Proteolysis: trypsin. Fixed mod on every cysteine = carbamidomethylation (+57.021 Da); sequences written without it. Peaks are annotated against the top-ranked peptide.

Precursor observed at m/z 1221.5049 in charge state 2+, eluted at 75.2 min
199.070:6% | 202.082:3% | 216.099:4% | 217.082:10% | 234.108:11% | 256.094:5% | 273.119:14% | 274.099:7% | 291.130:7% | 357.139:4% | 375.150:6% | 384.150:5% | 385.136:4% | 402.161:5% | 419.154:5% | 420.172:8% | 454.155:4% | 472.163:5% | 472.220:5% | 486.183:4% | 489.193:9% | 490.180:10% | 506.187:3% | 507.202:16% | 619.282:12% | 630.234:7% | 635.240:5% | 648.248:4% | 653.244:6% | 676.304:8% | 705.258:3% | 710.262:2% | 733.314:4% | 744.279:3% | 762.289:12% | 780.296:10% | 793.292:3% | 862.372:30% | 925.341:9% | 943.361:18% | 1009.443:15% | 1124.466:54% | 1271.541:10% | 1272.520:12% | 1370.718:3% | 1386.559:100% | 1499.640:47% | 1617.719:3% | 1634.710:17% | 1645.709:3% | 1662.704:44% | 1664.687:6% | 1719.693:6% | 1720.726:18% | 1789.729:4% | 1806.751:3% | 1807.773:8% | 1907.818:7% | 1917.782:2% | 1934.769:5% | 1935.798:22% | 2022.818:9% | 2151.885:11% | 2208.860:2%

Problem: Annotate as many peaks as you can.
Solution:
234.108 → y2
291.130 → y3
420.172 → y4
507.202 → y5
780.296 → y8
943.361 → y9
472.220 → b4
619.282 → b5
676.304 → b6
733.314 → b7
862.372 → b8
1009.443 → b9
1124.466 → b10
1271.541 → b11
1386.559 → b12
1499.640 → b13
1662.704 → b14
1806.751 → b16
1935.798 → b17
2022.818 → b18
2151.885 → b19
2208.860 → b20
216.099 → y2-H2O
217.082 → y2-NH3
273.119 → y3-H2O
274.099 → y3-NH3
402.161 → y4-H2O
489.193 → y5-H2O
490.180 → y5-NH3
705.258 → y7-H2O
762.289 → y8-H2O
925.341 → y9-H2O
1645.709 → b14-NH3
1789.729 → b16-NH3
1917.782 → b17-H2O
1634.710 → a14
375.150 → int(SEGT)

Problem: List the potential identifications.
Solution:
1. GREEFGGEFDFDIYGSESEGTN [near certain]